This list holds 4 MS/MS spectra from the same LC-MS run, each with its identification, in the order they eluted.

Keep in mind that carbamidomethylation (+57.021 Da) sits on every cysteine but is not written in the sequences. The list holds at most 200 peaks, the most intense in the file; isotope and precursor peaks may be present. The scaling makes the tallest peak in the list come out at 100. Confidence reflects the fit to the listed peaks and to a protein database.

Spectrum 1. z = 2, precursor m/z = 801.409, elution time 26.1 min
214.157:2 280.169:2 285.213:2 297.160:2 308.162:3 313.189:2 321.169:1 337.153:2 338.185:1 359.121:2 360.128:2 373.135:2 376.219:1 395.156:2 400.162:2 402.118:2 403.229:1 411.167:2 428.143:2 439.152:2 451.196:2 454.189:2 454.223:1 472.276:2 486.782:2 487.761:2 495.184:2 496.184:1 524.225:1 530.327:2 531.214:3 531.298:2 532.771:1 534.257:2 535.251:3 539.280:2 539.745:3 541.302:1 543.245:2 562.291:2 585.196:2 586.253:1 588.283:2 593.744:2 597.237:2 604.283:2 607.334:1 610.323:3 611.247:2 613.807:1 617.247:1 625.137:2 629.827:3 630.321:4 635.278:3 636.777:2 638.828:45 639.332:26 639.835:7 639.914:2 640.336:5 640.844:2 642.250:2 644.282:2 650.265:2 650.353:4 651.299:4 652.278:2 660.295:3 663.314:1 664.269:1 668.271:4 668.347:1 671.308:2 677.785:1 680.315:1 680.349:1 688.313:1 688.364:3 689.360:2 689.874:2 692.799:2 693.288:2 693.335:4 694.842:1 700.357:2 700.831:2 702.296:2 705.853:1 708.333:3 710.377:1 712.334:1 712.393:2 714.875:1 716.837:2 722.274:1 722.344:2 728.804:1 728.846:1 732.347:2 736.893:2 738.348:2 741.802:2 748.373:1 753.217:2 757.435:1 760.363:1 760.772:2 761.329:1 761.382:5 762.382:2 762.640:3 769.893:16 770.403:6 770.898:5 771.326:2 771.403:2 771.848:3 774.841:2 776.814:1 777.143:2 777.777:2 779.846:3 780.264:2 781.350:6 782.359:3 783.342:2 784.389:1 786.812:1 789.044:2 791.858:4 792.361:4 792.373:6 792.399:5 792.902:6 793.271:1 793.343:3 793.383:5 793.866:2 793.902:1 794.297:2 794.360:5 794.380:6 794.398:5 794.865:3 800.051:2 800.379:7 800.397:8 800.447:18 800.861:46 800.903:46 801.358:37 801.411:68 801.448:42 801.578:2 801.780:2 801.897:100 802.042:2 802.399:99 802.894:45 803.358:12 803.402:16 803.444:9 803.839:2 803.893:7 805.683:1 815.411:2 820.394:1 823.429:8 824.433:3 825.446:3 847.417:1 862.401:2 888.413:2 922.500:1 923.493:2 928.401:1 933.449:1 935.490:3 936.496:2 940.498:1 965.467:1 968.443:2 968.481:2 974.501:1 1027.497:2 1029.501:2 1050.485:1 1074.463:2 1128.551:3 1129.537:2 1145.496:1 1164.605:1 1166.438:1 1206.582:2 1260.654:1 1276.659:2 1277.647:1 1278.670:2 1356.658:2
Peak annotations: 376.219 y4; 539.280 y5 +Y; 610.323 y6 +A; 823.429 y8 +NV; 922.500 y9 +V; 1276.659 y12 +PEQ; 638.828 y12^2+; 688.364 y13^2+ +V; 736.893 y14^2+ +P; 680.315 b6; 629.827 y12-H2O^2+; 630.321 y12-NH3^2+; 308.162 b3-H2O; 534.257 b5-H2O; 761.382 b7-H2O; 974.501 b9-H2O; 792.399 prec-H2O^2+; 792.902 prec-NH3^2+; 801.411 prec^2+; 313.189 internal-VNV; 650.353 internal-PVPEQV; 639.332 y12^2+ M+1; 639.835 y12^2+ M+2; 640.336 y12^2+ M+3; 762.382 b7-H2O M+1; 824.433 y8 M+1
Peptide matches:
* EPVPEQVNVAYGATK (high)
PTMs: none
Molecular formula: C71H112N18O24
Cleavages seen: 8 of 14

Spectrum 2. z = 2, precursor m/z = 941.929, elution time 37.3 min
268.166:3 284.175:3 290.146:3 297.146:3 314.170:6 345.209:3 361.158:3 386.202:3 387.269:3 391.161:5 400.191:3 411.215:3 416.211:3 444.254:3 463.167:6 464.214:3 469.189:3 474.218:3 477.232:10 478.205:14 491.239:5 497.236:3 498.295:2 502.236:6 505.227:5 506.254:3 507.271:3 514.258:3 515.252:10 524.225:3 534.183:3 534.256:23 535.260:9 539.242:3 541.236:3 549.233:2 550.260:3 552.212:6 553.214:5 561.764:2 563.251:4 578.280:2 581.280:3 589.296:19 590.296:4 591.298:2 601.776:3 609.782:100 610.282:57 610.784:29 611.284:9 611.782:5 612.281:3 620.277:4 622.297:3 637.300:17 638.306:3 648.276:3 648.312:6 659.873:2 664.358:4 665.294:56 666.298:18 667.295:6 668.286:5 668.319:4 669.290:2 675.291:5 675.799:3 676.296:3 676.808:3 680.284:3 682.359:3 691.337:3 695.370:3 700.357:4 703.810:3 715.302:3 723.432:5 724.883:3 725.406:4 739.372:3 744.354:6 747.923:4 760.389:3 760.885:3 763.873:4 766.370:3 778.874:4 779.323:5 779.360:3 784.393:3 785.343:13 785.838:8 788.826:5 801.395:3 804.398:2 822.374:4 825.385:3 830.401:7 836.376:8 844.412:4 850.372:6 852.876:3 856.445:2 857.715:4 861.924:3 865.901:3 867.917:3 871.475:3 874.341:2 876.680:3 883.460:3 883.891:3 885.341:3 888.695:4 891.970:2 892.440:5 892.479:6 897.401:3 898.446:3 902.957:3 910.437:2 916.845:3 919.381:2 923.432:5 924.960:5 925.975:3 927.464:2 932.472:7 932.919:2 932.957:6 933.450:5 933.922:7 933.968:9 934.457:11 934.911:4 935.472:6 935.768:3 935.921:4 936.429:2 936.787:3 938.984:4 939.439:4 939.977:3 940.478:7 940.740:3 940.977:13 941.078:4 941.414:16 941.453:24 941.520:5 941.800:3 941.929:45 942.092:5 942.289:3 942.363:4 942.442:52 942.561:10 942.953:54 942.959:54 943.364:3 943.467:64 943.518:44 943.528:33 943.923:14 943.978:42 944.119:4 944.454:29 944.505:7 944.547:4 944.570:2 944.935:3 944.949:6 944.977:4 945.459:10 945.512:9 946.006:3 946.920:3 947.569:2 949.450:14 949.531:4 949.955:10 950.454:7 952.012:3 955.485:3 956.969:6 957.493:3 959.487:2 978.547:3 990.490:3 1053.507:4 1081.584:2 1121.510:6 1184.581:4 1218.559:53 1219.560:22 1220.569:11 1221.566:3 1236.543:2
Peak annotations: 290.146 y2 +DR; 478.205 y4 +GM; 648.312 y6 +GI; 779.360 y7 +M; 836.376 y8 +G; 1121.510 y11 +PTS; 1218.559 y12 +P; 609.782 y12^2+; 703.810 y14^2+ +GM; 785.343 y15^2+ +Y; 314.170 b3 +ALE; 477.232 b4 +Y; 534.256 b5 +G; 665.294 b6 +M; 897.401 y17-H2O^2+; 637.300 a6; 932.919 prec-H2O^2+; 941.929 prec^2+; 535.260 b5 M+1; 610.282 y12^2+ M+1; 610.784 y12^2+ M+2; 611.284 y12^2+ M+3; 638.306 a6 M+1; 666.298 b6 M+1; 667.295 b6 M+2; 785.838 y15^2+ M+1; 1219.560 y12 M+1; 1220.569 y12 M+2; 1221.566 y12 M+3
Peptide matches:
* ALEYGMPPTSGMGIGMDR (high)
PTMs: none
Molecular formula: C79H127N21O26S3
Cleavages seen: 10 of 17

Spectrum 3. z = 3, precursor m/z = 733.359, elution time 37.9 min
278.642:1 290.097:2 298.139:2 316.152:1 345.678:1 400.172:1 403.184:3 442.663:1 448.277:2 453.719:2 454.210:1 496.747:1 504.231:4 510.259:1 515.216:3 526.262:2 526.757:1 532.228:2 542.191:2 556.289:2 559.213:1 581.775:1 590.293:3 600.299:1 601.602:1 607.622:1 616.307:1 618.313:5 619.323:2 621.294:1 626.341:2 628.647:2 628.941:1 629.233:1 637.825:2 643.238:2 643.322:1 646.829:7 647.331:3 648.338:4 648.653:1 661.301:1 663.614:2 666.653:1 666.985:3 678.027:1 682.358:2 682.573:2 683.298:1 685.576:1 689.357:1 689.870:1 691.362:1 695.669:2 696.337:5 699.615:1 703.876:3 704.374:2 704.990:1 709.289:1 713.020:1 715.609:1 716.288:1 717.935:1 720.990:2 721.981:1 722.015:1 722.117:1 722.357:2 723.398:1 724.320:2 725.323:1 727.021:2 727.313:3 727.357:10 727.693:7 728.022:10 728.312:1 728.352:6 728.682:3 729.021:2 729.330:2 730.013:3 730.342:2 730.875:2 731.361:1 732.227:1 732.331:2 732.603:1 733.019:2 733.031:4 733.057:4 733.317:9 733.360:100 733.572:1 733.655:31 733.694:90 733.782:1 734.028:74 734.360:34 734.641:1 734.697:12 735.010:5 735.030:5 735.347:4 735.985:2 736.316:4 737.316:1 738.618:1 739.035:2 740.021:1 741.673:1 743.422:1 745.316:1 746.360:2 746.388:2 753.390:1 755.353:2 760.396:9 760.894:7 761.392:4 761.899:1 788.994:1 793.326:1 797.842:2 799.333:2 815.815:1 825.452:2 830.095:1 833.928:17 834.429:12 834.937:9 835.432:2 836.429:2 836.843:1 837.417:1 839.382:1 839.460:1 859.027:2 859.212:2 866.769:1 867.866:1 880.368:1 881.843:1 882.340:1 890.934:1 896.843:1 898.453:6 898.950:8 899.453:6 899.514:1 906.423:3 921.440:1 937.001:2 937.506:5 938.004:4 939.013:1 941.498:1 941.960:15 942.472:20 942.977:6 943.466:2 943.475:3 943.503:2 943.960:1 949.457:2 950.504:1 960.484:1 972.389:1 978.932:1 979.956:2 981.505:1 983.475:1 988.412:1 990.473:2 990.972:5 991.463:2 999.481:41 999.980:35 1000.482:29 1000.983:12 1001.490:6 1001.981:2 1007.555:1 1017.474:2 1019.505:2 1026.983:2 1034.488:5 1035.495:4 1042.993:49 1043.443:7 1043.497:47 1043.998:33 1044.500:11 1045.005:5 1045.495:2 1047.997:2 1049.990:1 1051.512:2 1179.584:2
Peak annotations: 618.313 y6; 689.357 y7 +A; 836.429 y8 +F; 1051.512 y10 +SQ; 526.262 y10^2+; 1179.584 y11 +Q; 590.293 y11^2+; 646.829 y12^2+ +L; 760.396 y14^2+ +NI; 833.928 y15^2+ +F; 898.453 y16^2+ +E; 941.960 y17^2+ +S; 999.481 y18^2+ +D; 666.653 y18^3+; 1042.993 y19^2+ +S; 695.669 y19^3+; 316.152 b3 +ISD; 403.184 b4 +S; 532.228 b5 +E; 793.326 b7 +FN; 906.423 b8 +I; 1019.505 b9 +L; 600.299 y6-H2O; 1034.488 y10-NH3; 581.775 y11-NH3^2+; 637.825 y12-H2O^2+; 990.473 y18-H2O^2+; 990.972 y18-NH3^2+; 298.139 b3-H2O; 1017.474 b19-H2O^2+; 504.231 a5; 727.357 prec-H2O^3+; 733.360 prec^3+; 290.097 internal-SDS; 647.331 y12^2+ M+1; 666.985 y18^3+ M+1; 727.693 prec-H2O^3+ M+1; 728.022 prec-H2O^3+ M+2; 728.352 prec-H2O^3+ M+3; 733.694 prec^3+ M+1; 734.028 prec^3+ M+2; 734.360 prec^3+ M+3; 760.894 y14^2+ M+1; 761.392 y14^2+ M+2; 761.899 y14^2+ M+3; 834.429 y15^2+ M+1; 834.937 y15^2+ M+2; 835.432 y15^2+ M+3; 898.950 y16^2+ M+1; 899.453 y16^2+ M+2; 999.980 y18^2+ M+1; 1000.482 y18^2+ M+2; 1000.983 y18^2+ M+3; 1035.495 y10-NH3 M+1; 1043.497 y19^2+ M+1; 1043.998 y19^2+ M+2; 1044.500 y19^2+ M+3
Peptide matches:
* ISDSEFNILQSQFAGDKGNK (very high)
PTMs: none
Molecular formula: C95H148N26O34
Cleavages seen: 13 of 19

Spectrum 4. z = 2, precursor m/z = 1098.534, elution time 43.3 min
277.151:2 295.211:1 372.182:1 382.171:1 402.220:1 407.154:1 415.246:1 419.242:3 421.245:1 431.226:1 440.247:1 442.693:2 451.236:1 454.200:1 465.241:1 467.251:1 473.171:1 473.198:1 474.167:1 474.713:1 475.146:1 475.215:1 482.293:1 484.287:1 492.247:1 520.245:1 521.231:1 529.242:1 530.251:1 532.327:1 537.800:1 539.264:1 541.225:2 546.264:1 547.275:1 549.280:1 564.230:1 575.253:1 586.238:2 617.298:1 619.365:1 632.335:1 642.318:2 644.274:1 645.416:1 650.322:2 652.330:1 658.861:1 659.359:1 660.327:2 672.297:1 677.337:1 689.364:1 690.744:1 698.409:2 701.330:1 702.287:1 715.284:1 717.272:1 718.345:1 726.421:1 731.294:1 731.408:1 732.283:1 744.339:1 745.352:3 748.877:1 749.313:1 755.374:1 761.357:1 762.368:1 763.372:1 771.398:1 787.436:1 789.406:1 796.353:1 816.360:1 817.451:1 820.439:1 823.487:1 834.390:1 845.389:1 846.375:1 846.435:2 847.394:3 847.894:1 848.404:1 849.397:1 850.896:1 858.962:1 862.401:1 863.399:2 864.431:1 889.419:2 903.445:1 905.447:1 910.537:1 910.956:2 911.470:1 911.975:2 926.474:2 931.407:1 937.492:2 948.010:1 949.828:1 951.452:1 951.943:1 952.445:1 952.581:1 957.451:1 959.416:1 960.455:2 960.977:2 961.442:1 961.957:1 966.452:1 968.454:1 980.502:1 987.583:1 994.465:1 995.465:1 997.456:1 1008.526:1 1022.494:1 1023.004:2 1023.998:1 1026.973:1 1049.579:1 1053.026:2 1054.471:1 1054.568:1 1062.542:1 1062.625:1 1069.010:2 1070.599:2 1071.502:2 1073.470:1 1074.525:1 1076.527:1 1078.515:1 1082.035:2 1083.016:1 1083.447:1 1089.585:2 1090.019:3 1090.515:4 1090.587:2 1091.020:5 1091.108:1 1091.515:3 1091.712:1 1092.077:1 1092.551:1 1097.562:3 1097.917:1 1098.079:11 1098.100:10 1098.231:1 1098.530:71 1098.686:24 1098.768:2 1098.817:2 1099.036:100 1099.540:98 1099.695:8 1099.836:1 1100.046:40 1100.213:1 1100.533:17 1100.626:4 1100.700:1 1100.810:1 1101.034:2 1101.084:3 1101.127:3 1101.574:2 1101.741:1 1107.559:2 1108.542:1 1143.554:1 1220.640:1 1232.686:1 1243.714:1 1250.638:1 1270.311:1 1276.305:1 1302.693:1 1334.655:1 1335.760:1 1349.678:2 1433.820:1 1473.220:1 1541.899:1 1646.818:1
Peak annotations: 546.264 y4; 617.298 y5 +A; 718.345 y6 +T; 847.394 y7 +E; 994.465 y8 +F; 1107.559 y9 +I; 1220.640 y10 +L; 1334.655 y11 +N; 903.445 y15^2+; 960.455 y16^2+ +N; 277.151 b2 +YI; 520.245 b4 +NE; 749.313 b6 +ND; 862.401 b7 +I; 1349.678 b11; 951.943 b16^2+; 529.242 y4-NH3; 701.330 y6-NH3; 951.452 y16-H2O^2+; 731.294 b6-H2O; 732.283 b6-NH3; 959.416 b8-NH3; 1071.502 b9-H2O; 492.247 a4; 1090.019 prec-NH3^2+; 1098.530 prec^2+; 848.404 y7 M+1; 952.445 b16^2+ M+1; 995.465 y8 M+1; 1090.515 prec-NH3^2+ M+1; 1091.020 prec-NH3^2+ M+2; 1091.515 prec-NH3^2+ M+3
Peptide matches:
* YINENDINLIFETADHFK (very high)
PTMs: none
Molecular formula: C100H146N24O32
Cleavages seen: 13 of 17

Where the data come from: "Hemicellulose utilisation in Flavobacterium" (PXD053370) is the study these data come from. The sample is from Flavobacterium sp. F52. The protein sample was treated with trypsin for digestion. Acquisition instrument: Orbitrap Fusion.